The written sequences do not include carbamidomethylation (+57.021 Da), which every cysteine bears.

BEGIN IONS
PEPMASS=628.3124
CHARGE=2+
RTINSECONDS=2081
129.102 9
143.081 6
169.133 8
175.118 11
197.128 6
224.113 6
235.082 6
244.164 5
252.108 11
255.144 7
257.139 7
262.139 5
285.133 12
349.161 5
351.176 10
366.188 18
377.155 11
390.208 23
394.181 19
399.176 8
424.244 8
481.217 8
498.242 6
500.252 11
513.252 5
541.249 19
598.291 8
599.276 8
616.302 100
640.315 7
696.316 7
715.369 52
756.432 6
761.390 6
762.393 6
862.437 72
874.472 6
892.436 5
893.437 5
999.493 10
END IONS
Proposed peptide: (+43.01)-VNHFVPEAGSR (99%)
Chemical formula: C54H82N18O17 | Calculated mass: 1254.6105 Da | Precursor mass error: -0.2 ppm | Intensity explained: 81% | Bond coverage: 7 of 10 | Protein's organism: Homo sapiens | Observed mass: 1254.610 Da | Order not fixed by the main ion series: P6-E7, A8-S10
Annotation:
- 175.118: y1
- 390.208: y4
- 616.302: y6
- 715.369: y7
- 862.437: y8
- 999.493: y9
- 500.252: y9++
- 143.081: b1
- 394.181: b3
- 541.249: b4
- 640.315: b5
- 598.291: y6-H2O
- 599.276: y6-NH3
- 377.155: b3-NH3
- 366.188: a3
- 513.252: a4
- 169.133: VP-CO internal
- 197.128: VP internal
- 224.113: NH-CO internal
- 252.108: NH internal
- 257.139: HF-CO internal
- 285.133: HF internal
- 399.176: NHF internal
- 498.242: NHFV internal

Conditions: The sample derives from Homo sapiens. Experimental condition: clinical group: histologically normal; time: fetal; material: testis; extract: basic reversed-phase peptide fractionation; method: basic reversed-phase fractionation, LTQ Orbitrap Elite; fraction: 17. The sample was digested using trypsin. Tandem mass spectra were obtained by HCD.